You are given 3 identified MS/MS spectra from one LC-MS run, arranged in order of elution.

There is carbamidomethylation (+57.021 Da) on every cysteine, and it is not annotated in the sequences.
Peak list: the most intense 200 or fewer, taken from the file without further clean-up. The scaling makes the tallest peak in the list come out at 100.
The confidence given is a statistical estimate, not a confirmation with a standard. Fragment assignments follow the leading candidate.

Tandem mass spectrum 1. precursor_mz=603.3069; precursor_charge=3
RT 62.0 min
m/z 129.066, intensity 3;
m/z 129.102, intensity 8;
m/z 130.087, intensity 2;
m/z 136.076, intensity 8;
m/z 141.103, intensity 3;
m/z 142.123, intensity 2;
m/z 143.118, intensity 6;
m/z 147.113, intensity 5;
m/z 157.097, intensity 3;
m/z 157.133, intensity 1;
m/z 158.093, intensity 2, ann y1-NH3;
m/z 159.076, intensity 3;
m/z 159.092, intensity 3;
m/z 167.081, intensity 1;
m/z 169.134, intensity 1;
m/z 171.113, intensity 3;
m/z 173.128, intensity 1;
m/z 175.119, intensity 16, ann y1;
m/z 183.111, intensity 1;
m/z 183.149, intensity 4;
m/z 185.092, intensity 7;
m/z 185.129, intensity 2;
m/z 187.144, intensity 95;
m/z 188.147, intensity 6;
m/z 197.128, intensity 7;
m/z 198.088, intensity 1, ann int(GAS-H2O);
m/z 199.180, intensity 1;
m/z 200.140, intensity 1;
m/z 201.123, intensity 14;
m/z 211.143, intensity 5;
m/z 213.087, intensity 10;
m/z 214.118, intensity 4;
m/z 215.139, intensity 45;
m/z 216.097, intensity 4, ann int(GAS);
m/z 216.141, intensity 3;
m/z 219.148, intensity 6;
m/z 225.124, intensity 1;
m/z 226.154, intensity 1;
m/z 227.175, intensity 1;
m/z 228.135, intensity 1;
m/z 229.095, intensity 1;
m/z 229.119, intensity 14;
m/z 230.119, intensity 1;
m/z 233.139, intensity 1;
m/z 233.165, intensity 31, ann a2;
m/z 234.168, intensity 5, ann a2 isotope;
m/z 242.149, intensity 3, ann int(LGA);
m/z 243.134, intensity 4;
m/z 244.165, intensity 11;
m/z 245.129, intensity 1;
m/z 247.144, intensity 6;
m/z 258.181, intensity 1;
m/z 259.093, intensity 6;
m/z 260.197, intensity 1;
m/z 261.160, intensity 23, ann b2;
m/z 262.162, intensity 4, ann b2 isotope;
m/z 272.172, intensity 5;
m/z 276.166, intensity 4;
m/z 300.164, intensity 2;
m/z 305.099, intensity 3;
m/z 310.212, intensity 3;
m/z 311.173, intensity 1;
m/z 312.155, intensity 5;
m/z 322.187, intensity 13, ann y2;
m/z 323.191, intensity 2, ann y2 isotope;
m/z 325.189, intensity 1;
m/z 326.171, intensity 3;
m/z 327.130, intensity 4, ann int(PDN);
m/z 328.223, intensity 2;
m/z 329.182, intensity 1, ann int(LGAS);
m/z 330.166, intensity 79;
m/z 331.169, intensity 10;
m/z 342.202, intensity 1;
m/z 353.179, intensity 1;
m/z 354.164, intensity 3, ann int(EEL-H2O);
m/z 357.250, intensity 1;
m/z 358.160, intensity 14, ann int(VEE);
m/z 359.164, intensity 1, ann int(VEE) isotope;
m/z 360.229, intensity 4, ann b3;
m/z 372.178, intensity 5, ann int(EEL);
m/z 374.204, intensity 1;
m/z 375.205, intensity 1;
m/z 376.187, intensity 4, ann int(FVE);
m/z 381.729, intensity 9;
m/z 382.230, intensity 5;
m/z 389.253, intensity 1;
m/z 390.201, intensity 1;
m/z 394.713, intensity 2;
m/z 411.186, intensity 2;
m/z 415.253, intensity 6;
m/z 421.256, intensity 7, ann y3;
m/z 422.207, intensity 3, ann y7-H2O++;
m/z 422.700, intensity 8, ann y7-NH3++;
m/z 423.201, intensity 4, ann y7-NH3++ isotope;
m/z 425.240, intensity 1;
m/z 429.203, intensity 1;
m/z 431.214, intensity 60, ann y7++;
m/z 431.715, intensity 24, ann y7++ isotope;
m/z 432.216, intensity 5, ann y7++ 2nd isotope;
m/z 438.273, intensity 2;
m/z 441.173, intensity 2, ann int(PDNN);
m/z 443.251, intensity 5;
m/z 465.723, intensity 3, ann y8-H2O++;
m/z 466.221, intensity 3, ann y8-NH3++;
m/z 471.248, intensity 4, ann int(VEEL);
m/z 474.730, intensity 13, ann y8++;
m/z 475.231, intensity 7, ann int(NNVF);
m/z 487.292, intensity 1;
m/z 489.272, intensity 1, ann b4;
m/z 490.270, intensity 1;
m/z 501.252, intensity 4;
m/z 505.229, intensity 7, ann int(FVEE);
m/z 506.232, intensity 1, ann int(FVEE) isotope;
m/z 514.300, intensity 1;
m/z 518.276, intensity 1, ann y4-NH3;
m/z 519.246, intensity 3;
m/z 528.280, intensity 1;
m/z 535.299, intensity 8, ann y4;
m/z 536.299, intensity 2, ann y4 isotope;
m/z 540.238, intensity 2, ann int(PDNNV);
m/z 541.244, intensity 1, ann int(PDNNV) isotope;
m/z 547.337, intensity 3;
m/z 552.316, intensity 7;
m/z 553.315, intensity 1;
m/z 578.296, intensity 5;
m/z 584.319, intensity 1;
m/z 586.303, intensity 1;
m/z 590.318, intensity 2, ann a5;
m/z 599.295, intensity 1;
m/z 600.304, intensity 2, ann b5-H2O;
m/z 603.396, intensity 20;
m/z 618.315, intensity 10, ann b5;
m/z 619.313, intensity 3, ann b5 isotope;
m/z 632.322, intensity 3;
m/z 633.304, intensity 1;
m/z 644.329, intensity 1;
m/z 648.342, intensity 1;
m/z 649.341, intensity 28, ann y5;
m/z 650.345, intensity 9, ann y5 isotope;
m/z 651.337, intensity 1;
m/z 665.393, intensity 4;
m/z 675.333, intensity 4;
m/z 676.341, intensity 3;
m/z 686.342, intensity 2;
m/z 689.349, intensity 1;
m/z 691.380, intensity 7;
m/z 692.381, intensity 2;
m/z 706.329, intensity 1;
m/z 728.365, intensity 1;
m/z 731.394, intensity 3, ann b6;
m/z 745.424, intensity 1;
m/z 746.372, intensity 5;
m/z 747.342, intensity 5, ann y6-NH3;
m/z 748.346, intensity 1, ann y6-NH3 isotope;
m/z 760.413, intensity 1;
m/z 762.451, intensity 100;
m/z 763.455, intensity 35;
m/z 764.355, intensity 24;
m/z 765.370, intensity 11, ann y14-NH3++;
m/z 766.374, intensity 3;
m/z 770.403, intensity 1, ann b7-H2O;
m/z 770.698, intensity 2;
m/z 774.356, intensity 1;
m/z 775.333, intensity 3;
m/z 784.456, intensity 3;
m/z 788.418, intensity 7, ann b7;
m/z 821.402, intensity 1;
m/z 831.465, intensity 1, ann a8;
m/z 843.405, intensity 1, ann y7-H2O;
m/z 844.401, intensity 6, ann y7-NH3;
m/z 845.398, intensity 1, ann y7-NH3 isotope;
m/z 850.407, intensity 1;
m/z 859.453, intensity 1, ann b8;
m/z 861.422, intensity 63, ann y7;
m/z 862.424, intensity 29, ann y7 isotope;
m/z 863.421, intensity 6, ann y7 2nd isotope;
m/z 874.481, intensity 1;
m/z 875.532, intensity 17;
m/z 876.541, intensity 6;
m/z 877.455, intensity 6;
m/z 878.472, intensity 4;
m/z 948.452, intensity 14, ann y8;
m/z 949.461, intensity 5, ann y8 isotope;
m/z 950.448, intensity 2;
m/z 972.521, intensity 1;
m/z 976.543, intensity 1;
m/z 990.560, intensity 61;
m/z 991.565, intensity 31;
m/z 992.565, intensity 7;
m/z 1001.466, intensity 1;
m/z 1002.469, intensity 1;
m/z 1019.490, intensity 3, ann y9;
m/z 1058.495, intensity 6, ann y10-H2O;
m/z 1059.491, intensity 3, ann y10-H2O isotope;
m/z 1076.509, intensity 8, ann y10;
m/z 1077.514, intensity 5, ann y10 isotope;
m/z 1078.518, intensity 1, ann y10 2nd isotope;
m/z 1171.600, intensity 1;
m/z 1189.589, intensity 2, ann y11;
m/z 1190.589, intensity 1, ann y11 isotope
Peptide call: IFVEELGASPDNNVFR selected as M+1
Estimated probability: 99%
Elemental formula: C81H123N21O26
Protein: phosphoglucomutase (alpha-D-glucose-1,6-bisphosphate-dependent) (PSYICH_LOCUS15297, A0A9P0GIZ6)
Precursor neutral mass: 1806.899 Da (M+1 peak)
Order not fixed by the main ion series: I1-F2, P10-D11

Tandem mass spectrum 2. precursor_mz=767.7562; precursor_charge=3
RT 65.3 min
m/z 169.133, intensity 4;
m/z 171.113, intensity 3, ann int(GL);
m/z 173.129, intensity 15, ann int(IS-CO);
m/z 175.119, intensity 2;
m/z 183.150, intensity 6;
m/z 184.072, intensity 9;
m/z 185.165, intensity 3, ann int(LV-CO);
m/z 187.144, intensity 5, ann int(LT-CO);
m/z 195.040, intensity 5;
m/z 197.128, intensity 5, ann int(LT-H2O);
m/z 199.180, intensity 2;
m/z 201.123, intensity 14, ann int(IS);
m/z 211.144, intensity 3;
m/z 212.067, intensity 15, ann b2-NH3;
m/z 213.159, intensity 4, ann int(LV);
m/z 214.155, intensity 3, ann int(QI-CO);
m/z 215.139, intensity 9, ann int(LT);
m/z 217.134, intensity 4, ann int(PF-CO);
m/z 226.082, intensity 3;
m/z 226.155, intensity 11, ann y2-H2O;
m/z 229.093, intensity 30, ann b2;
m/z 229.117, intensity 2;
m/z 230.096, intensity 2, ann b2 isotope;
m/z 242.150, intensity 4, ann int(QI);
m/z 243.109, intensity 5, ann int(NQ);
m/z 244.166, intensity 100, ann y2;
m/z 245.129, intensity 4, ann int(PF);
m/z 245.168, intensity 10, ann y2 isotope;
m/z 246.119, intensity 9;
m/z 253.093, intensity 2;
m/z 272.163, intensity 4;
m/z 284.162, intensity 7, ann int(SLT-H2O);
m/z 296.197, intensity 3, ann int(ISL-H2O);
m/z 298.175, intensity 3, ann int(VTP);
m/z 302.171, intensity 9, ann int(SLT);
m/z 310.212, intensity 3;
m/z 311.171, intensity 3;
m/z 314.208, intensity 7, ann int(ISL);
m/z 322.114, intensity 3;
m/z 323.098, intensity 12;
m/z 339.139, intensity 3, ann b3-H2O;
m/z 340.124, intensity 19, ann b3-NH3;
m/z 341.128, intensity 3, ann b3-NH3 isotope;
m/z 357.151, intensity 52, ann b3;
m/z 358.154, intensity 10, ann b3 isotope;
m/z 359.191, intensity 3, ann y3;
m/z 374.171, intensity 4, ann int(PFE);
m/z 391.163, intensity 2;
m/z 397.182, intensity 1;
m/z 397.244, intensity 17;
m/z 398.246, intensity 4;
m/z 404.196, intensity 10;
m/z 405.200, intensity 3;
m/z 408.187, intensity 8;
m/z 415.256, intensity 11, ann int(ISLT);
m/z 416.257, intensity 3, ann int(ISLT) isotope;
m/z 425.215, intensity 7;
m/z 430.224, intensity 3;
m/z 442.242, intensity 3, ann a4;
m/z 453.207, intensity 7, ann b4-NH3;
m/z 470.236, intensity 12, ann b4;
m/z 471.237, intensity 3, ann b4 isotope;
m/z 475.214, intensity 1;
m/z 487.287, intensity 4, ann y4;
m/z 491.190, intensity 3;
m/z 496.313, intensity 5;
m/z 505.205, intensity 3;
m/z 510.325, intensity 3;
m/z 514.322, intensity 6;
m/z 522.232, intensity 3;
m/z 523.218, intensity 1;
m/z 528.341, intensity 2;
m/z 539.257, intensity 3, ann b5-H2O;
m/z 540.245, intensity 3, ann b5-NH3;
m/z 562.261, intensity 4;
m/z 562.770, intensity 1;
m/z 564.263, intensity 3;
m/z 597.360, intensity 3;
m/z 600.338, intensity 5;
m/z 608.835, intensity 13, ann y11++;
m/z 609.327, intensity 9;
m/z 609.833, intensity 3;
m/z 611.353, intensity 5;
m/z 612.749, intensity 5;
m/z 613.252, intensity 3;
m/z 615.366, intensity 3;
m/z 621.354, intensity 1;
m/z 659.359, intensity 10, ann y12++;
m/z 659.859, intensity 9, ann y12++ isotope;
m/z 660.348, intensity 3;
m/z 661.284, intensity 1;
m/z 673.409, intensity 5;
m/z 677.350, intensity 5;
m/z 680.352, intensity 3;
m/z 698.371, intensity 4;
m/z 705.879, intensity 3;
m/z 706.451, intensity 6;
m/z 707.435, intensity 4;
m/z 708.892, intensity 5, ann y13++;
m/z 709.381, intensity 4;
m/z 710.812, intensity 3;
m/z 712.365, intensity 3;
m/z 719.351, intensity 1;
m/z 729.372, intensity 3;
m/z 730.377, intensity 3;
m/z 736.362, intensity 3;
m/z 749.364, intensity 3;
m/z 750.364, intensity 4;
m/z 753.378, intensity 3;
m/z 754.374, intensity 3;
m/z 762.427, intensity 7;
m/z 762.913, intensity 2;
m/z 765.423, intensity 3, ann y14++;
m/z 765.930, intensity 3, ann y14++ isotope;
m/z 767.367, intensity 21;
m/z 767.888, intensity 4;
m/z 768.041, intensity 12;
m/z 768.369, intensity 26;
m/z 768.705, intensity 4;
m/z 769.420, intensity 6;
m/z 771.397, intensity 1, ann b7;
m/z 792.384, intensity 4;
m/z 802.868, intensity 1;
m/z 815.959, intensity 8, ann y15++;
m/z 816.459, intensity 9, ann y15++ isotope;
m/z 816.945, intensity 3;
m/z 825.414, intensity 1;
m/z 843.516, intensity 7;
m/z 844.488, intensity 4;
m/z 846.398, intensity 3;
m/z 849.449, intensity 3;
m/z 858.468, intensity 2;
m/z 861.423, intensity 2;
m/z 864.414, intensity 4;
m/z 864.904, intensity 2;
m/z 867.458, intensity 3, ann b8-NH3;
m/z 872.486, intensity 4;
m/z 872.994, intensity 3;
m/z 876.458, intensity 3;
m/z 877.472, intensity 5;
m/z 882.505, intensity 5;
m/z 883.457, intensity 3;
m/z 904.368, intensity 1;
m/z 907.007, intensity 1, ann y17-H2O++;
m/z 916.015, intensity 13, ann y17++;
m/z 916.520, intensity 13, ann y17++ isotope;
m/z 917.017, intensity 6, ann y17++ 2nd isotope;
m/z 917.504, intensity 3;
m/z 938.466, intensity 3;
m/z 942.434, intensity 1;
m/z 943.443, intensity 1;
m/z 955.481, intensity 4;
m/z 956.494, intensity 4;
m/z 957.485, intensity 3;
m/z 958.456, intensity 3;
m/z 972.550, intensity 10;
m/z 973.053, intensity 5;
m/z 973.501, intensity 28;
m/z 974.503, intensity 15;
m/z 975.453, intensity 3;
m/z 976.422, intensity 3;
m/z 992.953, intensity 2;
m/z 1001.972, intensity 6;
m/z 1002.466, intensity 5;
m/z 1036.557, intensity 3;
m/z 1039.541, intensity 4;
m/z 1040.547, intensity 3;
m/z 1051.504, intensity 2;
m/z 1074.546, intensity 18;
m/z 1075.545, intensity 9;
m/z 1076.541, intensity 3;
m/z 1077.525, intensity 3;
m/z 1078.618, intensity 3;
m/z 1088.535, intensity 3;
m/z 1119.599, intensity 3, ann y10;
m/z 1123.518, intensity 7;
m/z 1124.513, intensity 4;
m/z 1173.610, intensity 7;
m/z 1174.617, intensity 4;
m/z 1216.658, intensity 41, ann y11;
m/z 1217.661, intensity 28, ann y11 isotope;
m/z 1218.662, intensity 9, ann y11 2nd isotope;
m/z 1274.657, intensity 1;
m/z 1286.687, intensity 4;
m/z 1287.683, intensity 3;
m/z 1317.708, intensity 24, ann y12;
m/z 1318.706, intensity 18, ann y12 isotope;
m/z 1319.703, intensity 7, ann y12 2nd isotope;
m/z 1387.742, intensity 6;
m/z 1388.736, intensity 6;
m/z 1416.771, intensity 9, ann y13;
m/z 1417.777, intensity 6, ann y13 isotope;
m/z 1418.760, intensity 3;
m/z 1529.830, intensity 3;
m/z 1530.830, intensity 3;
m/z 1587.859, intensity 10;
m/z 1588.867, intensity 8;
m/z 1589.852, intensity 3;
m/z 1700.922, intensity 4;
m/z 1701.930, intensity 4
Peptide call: NNQISLTLVTPFEGLSVKDPK selected as M+1
Estimated probability: 99%
Elemental formula: C103H170N26O33
Protein: Apolipophorin (PSYICH_LOCUS3168, A0A9P0CET2)
Precursor neutral mass: 2300.247 Da (M+1 peak)
Order not fixed by the main ion series: S5-L6, F12-V17, P20-K21

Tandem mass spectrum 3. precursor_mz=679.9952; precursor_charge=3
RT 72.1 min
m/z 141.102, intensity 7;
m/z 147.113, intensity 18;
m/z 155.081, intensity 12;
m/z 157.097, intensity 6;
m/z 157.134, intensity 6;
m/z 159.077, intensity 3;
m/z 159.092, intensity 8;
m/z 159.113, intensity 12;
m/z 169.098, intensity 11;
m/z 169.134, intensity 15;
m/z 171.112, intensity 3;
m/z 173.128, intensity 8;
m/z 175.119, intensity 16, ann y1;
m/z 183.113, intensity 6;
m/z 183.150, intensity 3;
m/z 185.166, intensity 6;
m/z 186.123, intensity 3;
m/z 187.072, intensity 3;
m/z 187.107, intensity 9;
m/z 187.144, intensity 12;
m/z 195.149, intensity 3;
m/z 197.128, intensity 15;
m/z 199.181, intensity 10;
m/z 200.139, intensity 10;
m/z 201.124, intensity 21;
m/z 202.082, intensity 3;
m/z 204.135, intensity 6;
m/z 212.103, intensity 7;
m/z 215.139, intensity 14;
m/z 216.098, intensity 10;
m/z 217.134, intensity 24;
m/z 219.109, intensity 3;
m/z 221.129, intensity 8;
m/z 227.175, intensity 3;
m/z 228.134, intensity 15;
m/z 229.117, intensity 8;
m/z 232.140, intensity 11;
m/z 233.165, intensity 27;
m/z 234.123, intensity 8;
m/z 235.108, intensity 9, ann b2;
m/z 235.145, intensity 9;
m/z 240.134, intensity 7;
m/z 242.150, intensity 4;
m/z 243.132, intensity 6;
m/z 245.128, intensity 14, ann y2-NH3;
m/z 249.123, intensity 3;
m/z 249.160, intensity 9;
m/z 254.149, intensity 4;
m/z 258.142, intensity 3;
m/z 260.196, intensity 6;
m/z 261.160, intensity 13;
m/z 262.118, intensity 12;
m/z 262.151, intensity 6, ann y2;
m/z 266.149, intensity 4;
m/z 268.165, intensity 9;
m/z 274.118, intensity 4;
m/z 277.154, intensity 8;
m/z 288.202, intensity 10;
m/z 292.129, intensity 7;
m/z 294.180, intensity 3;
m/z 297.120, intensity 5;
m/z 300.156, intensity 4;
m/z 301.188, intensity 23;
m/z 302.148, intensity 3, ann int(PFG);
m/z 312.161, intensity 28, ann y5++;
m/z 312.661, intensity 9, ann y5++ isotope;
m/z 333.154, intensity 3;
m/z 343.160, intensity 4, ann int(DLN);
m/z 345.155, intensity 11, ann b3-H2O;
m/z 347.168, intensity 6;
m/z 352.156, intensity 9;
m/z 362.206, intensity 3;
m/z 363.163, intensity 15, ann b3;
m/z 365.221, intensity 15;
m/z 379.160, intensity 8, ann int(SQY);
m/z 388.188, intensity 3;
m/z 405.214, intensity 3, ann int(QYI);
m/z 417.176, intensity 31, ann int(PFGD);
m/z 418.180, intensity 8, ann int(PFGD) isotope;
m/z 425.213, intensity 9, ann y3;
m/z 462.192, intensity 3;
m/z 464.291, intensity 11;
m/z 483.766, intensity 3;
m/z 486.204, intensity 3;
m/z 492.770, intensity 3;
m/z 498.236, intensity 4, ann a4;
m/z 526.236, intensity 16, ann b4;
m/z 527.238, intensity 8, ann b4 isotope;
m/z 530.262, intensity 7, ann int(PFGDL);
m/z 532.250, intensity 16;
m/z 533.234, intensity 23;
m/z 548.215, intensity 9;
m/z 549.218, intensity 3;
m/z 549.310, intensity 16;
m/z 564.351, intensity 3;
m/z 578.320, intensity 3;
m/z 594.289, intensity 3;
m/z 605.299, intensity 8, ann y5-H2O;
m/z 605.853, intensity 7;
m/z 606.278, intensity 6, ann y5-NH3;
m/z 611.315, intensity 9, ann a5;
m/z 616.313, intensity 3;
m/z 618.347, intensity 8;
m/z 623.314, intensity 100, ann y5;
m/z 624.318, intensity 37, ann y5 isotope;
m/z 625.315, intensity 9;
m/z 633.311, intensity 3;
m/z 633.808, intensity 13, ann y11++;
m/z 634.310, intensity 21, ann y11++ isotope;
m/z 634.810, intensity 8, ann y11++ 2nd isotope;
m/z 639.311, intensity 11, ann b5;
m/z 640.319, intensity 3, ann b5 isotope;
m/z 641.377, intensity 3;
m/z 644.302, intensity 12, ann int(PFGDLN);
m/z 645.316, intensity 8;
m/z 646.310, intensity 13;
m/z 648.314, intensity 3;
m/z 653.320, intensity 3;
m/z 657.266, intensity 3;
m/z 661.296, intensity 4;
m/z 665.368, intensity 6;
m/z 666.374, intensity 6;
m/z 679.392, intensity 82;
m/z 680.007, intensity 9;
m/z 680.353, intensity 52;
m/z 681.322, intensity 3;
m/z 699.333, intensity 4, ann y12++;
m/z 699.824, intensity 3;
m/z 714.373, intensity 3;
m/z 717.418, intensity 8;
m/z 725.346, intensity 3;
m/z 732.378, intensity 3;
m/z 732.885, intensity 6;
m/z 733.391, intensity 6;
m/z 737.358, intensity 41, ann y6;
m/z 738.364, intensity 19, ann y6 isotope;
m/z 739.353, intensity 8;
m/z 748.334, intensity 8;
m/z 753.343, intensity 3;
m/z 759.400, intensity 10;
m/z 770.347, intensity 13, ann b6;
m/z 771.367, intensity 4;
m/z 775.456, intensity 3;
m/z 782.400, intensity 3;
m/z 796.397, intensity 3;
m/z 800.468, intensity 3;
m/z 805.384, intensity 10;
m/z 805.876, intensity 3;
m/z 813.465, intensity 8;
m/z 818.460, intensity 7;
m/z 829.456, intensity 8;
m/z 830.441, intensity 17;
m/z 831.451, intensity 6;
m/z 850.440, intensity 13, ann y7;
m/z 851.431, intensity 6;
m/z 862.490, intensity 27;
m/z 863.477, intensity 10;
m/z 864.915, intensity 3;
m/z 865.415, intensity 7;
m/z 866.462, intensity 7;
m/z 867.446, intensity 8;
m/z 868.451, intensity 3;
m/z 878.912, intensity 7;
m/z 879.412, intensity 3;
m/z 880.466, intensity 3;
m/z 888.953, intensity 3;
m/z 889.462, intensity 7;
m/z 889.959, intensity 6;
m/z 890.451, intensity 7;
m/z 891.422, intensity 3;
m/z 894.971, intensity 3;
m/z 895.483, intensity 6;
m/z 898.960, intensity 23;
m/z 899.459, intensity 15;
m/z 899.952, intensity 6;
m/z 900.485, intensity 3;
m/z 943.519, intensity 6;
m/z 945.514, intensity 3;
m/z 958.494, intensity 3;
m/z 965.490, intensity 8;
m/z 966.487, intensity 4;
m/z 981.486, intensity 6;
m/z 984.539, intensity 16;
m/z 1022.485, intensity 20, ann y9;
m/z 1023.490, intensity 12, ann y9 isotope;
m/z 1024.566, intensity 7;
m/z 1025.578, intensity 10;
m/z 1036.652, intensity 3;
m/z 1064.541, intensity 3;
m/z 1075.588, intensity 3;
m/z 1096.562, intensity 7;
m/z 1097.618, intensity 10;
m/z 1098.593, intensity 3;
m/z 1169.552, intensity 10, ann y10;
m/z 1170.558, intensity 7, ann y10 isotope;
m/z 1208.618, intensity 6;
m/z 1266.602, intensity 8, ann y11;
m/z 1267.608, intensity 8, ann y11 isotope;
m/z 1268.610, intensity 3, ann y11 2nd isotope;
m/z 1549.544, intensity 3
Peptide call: FSQYIMPFGDLNPTYSR selected as M+2
Estimated probability: 99%
Elemental formula: C94H134N22O27S
Protein: Maternal protein exuperantia (PSYICH_LOCUS9184, A0A9P0GGP8)
Precursor neutral mass: 2036.964 Da (M+2 peak)
Order not fixed by the main ion series: F1-S2, G9-D10, P13-T14

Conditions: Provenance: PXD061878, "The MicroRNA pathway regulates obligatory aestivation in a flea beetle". The sample is from Psylliodes chrysocephalus. Conditions of this sample: material: whole body, adult females (pool of 4). Digestion: trypsin. Instrument and fragmentation method: Q Exactive, HCD.